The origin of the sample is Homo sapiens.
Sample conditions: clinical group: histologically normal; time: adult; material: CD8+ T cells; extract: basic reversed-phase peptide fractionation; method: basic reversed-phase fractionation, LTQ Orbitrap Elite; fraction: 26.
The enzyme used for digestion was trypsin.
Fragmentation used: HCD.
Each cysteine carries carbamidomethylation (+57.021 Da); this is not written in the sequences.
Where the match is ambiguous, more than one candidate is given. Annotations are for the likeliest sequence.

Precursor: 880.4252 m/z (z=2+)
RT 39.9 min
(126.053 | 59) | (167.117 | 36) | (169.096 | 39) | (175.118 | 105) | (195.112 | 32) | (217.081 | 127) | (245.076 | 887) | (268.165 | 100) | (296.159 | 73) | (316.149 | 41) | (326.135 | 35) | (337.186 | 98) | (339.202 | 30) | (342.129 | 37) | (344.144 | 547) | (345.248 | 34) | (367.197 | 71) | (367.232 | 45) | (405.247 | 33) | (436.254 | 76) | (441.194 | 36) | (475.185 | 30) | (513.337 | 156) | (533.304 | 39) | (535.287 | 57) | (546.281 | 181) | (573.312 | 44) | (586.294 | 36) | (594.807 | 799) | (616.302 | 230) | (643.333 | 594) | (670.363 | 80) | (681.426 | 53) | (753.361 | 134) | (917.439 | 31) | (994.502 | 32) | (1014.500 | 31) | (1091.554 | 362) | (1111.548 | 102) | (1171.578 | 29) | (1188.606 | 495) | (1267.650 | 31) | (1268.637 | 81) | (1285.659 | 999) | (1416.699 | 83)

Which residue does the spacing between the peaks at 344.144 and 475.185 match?
The spacing of 131.041 matches methionine (M), whose residue mass is 131.040.

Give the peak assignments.
ion	m/z
y1	175.12
y5	616.30
y6	753.36
y8	994.50
y9	1091.55
y9++	546.28
y10	1188.61
y10++	594.81
y11	1285.66
y11++	643.33
y12	1416.70
b2	245.08
b3	344.14
b4	475.19
y10-NH3	1171.58
y10-NH3++	586.29
y11-H2O	1267.65
y11-NH3	1268.64
b3-H2O	326.14
a2	217.08
a3	316.15
int. PP-CO	167.12
int. PP	195.11
int. PLQ	339.20
int. PPPL	405.25
int. PPLQ	436.25
int. PPPLQ	533.30
int. PPLQH	573.31
int. PPPLQH	670.36

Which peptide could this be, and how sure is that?
1. DEVMPPPLQHPQTDR (confident)